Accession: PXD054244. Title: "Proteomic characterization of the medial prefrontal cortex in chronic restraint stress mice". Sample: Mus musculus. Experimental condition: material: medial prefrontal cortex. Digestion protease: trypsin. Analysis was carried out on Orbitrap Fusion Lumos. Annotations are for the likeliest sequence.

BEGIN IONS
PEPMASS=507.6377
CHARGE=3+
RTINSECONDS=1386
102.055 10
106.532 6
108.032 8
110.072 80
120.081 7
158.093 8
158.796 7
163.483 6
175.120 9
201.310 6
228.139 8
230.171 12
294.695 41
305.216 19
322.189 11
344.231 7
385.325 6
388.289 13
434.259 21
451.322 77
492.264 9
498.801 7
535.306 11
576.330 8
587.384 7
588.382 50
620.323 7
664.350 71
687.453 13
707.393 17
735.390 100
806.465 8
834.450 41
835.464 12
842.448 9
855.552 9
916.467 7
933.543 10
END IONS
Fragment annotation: 451.322 is y1 +K(tmtpro); 588.382 is y2 +H; 294.695 is y2(2+); 687.453 is y3 +V; 344.231 is y3(2+); 434.259 is b1 +(tmtpro)-E; 535.306 is b2 +T; 664.350 is b3 +E; 735.390 is b4 +A; 834.450 is b5 +V; 707.393 is a4; 806.465 is a5; 102.055 is imm E; 110.072 is imm H; 305.216 is tag ion
ID: (tmtpro)-ETEAVVHK(tmtpro)
ID confidence: confident, 99%
PTMs: a TMTpro tag on the N-terminus and a TMTpro tag on K8
Formula: C55[13C]14H115N13[15N]4O20
Theoretical neutral mass: 1519.8855 Da
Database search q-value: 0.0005
Protein: Dynein axonemal assembly factor 5 (Dnaaf5, B9EJR8)
Residues: 825-832
Observed mass: 1519.891 Da
Order taken from the database: none